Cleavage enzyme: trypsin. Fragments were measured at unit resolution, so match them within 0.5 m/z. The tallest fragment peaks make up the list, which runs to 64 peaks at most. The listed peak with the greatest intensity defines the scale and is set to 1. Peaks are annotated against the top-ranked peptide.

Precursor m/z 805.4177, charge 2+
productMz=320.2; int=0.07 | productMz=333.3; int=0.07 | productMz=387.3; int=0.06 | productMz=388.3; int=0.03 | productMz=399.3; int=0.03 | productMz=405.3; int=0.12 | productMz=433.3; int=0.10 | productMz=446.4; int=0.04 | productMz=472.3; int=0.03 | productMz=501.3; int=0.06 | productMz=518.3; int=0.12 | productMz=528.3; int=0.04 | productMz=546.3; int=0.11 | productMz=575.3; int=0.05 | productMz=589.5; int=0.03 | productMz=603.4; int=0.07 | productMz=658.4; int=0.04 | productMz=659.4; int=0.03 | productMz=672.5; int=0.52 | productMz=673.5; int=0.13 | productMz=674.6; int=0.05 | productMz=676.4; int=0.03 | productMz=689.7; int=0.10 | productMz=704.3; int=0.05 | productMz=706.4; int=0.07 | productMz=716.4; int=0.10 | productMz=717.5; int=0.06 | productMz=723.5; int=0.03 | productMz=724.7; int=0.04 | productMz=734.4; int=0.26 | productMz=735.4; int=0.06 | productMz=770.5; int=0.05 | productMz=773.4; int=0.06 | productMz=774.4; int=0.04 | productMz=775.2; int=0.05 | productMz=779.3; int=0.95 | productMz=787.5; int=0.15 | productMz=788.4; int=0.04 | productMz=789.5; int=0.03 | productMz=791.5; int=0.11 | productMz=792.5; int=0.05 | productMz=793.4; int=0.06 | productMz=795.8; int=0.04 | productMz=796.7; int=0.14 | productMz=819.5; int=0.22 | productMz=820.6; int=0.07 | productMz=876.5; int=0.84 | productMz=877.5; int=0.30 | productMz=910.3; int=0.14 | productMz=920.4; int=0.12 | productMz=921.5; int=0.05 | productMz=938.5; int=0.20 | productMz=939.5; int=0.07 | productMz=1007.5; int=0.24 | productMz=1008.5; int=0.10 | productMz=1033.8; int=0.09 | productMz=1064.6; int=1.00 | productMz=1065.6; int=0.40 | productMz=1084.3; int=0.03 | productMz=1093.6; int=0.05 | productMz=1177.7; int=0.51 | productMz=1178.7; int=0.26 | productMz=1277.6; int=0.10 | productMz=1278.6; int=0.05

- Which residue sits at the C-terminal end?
  Lysine (K).

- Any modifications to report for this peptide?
  No, there is none to report.

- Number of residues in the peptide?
  15 residues long.

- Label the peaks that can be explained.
  1064.6 y(10) | 876.5 y(8) | 672.5 y(6) | 1177.7 y(11) | 1065.6 y(10) iso1 | 877.5 y(8) iso1 | 1178.7 y(11) iso1 | 734.4 b(7) | 1007.5 y(9) | 819.5 y(7) | 938.5 b(9) | 796.7 parent-H2O^2 | 673.5 y(6) iso1 | 920.4 b(9)-H2O | 405.3 a(4) | 518.3 a(5) | 546.3 b(5) | 791.5 b(8) | 716.4 b(7)-H2O | 433.3 b(4) | 1277.6 b(12) | 1008.5 y(9) iso1 | 820.6 y(7) iso1 | 320.2 b(3) | 939.5 b(9) iso1 | 333.3 y(3) | 706.4 a(7) | 603.4 b(6) | 735.4 b(7) iso1 | 773.4 b(8)-H2O | 717.5 b(7)-H2O iso1 | 1278.6 b(12) iso1 | 921.5 b(9)-H2O iso1 | 792.5 b(8) iso1 | 446.4 y(4) | 528.3 b(5)-H2O | 589.5 y(11)^2

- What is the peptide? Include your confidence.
  FDGILGMGFPEISVK 99%

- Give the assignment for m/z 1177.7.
  The ion y(11) gives the peak at m/z 1177.7; it corresponds to the last 11 residues (LGMGFPEISVK), charge 1+.

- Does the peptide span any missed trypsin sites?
  Zero missed sites.

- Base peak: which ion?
  m/z 1064.6 is labelled y(10), which refers to the last 10 residues (GMGFPEISVK), charge 1+.

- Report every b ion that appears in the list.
  b3, b4, b5, b6, b7, b8, b9 and b12.